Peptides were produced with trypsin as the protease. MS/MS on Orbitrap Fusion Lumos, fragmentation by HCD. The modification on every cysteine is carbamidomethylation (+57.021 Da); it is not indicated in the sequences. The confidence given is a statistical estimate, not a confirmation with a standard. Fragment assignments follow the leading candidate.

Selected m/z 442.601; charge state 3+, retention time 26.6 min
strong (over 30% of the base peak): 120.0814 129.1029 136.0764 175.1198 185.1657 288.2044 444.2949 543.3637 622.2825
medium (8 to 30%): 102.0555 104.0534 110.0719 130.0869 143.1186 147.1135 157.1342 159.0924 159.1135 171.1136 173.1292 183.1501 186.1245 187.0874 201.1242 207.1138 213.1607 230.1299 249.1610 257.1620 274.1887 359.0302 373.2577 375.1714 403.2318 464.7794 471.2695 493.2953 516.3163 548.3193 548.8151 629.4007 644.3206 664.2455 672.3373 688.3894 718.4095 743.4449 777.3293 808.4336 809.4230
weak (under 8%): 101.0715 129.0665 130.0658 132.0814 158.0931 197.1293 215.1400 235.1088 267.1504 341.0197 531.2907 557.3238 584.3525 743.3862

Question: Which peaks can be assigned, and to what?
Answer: {"175.1198": "y1 +R", "288.2044": "y2 +L", "403.2318": "y3 +D", "516.3163": "y4 +I", "629.4007": "y5 +I", "743.4449": "y6 +N", "464.7794": "y8(2+) +GK", "493.2953": "y9(2+) +G", "557.3238": "y10(2+) +Q", "213.1607": "b2 +VI", "158.0931": "y1-NH3", "548.3193": "y10-H2O(2+)", "548.8151": "y10-NH3(2+)", "185.1657": "a2", "101.0715": "imm(Q)"}

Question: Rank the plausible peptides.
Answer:
* VIQGGKNIIDLR, 0.99